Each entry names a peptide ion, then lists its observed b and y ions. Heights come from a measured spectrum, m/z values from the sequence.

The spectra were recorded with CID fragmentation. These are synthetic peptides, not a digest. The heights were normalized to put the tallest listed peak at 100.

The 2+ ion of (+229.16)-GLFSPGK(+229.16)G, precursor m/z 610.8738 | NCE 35
287.1917 (20) b1
294.1894 (2) y4(2+)
400.2757 (44) b2
433.2972 (7) y2
490.3187 (11) y3
547.3442 (56) b3
573.3578 (44) b7(2+)
587.3714 (100) y4
634.3762 (56) b4
674.4034 (50) y5
731.4290 (2) b5
788.4504 (5) b6
821.4719 (47) y6
934.5559 (11) y7

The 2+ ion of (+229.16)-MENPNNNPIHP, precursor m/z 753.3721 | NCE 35
361.2107 (4) b1
463.2664 (1) y4
490.2533 (34) b2
508.7491 (1) y9(2+)
573.2703 (4) y10(2+)
577.3093 (16) y5
604.2962 (1) b3
691.3522 (3) y6
701.3490 (13) b4
805.3951 (3) y7
815.3919 (11) b5
902.4479 (2) y8
929.4348 (72) b6
1016.4908 (18) y9
1043.4778 (2) b7
1140.5305 (100) b8
1145.5334 (2) y10

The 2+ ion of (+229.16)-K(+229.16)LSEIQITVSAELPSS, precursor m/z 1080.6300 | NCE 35
403.2187 (2) y4
587.4281 (1) b1
686.4342 (5) b8(2+)
690.3304 (2) y7
700.5121 (2) b2
735.9684 (8) b9(2+)
779.4844 (9) b10(2+)
789.3989 (1) y8
815.0030 (3) b11(2+)
879.5243 (100) b12(2+)
890.4465 (2) y9
916.5868 (2) b4
936.0663 (71) b13(2+)
984.5927 (3) b14(2+)
1028.1088 (12) b15(2+)
1029.6709 (4) b5
1157.7294 (3) b6
1270.8135 (7) b7
1371.8612 (3) b8
1470.9296 (8) b9
1557.9617 (3) b10
1628.9988 (1) b11
1758.0414 (5) b12
1871.1254 (6) b13

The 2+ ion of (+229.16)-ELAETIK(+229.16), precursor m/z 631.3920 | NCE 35
359.2128 (67) b1
360.2287 (8) y4(2+)
376.2757 (100) y1
452.2893 (3) y6(2+)
472.2969 (66) b2
489.3598 (53) y2
543.3340 (54) b3
590.4075 (87) y3
672.3766 (70) b4
719.4501 (55) y4
773.4243 (39) b5
790.4872 (98) y5
886.5083 (51) b6
903.5712 (61) y6

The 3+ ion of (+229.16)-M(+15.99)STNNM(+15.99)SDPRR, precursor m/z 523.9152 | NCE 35
175.1190 (2) y1
214.6400 (20) y3(2+)
503.2302 (100) y8(2+)
698.3134 (1) b10(2+)
1142.4656 (5) b8

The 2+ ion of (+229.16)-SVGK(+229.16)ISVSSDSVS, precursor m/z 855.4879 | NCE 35
416.2707 (4) b2
473.2921 (2) b3
494.2093 (1) y5
515.8367 (10) b6(2+)
565.3709 (11) b7(2+)
608.8869 (8) b8(2+)
652.4030 (5) b9(2+)
709.9164 (100) b10(2+)
753.4324 (51) b11(2+)
767.3417 (2) y8
802.9666 (39) b12(2+)
830.5500 (3) b4
943.6341 (4) b5
1030.6661 (3) b6
1129.7345 (3) b7
1294.7052 (2) y11
1393.7736 (1) y12

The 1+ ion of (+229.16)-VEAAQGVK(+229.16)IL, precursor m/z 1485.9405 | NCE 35
458.2812 (3) b2
529.3184 (4) b3
600.3555 (5) b4
602.4438 (11) y3
701.5123 (3) y4
728.4140 (9) b5
758.5338 (11) y5
785.4355 (13) b6
884.5039 (21) b7
886.5923 (7) y6
957.6295 (7) y7
1028.6665 (14) y8
1157.7091 (14) y9
1241.7618 (100) b8
1354.8458 (91) b9

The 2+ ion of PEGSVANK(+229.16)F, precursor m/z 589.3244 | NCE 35
227.1026 (14) b2
284.1241 (24) b3
354.7157 (3) y4(2+)
371.1561 (10) b4
404.2499 (2) y5(2+)
447.7660 (3) y6(2+)
470.2245 (12) b5
476.2767 (5) y7(2+)
506.7849 (61) b8(2+)
523.3442 (41) y2
541.2617 (20) b6
637.3871 (59) y3
655.3046 (8) b7
708.4242 (100) y4
807.4926 (34) y5
894.5247 (7) y6
951.5461 (42) y7
1080.5887 (3) y8

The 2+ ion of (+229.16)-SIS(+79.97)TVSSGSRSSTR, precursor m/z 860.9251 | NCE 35
276.1666 (4) y2
317.2022 (8) b1
363.1987 (5) y3
430.2863 (16) b2
450.2307 (10) y4
512.2625 (1) y10(2+)
597.2847 (6) b3
606.3318 (3) y5
636.3134 (4) b10(2+)
646.2855 (3) y12(2+)
679.8293 (2) b11(2+)
693.3638 (7) y6
698.3323 (8) b4
702.8276 (11) y13(2+)
723.3454 (2) b12(2+)
750.3853 (20) y7
773.8692 (27) b13(2+)
797.4008 (100) b5
837.4173 (28) y8
924.4493 (21) y9
971.4648 (2) b7
1023.5178 (6) y10
1028.4863 (1) b8
1115.5183 (2) b9
1124.5654 (20) y11
1271.6194 (5) b10
1291.5638 (11) y12
1358.6515 (4) b11
1404.6478 (4) y13
1546.7312 (5) b13

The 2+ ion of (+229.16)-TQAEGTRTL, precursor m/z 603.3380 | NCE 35
233.1496 (2) y2
331.2179 (4) b1
459.2765 (5) b2
487.2668 (27) b7(2+)
490.2984 (4) y4
530.3136 (8) b3
537.7907 (14) b8(2+)
547.3198 (100) y5
659.3562 (27) b4
676.3624 (2) y6
716.3776 (4) b5
747.3995 (5) y7
817.4253 (4) b6
875.4581 (6) y8

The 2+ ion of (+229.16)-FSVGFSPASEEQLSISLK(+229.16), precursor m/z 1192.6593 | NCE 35
376.2757 (43) y1
377.2386 (20) b1
464.2707 (28) b2
489.3598 (24) y2
563.3391 (26) b3
576.3918 (80) y3
620.3605 (48) b4
689.4759 (33) y4
765.9325 (2) y12(2+)
767.4290 (63) b5
776.5079 (50) y5
854.4610 (100) b6
882.9827 (4) y14(2+)
889.5920 (24) y6
911.4934 (4) y15(2+)
951.5137 (22) b7
961.0276 (9) y16(2+)
1017.6506 (22) y7
1022.5508 (20) b8
1109.5829 (13) b9
1146.6931 (70) y8
1238.6255 (15) b10
1275.7357 (7) y9
1362.7678 (17) y10
1367.6681 (11) b11
1433.8049 (2) y11
1495.7267 (13) b12
1530.8577 (43) y12
1608.8107 (15) b13
1617.8896 (30) y13
1695.8428 (11) b14
1764.9581 (7) y14
1808.9268 (11) b15
1821.9796 (9) y15

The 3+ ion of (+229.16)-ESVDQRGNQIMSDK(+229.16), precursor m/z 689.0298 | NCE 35
359.2128 (5) b1
376.2757 (24) y1
446.2448 (4) b2
472.7536 (2) b6(2+)
491.3027 (3) y2
545.3132 (5) b3
558.2858 (2) b8(2+)
578.3347 (9) y3
622.3151 (6) b9(2+)
639.3453 (3) y9(2+)
660.3402 (99) b4
678.8571 (3) b10(2+)
703.3746 (100) y10(2+)
709.3752 (13) y4
744.3773 (5) b11(2+)
760.8881 (2) y11(2+)
787.8934 (2) b12(2+)
788.3987 (4) b5
810.4223 (2) y12(2+)
822.4592 (5) y5
845.4068 (36) b13(2+)
853.9383 (14) y13(2+)
944.4999 (1) b6
950.5178 (1) y6
1121.5823 (4) y8

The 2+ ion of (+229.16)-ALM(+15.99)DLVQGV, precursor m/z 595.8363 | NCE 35
303.1663 (35) y3
402.2347 (9) y4
414.2914 (2) b2
515.3188 (2) y5
561.3268 (2) b3
676.3537 (5) b4
789.4378 (44) b5
888.5062 (100) b6
890.4652 (4) y8
1016.5648 (9) b7
1073.5863 (2) b8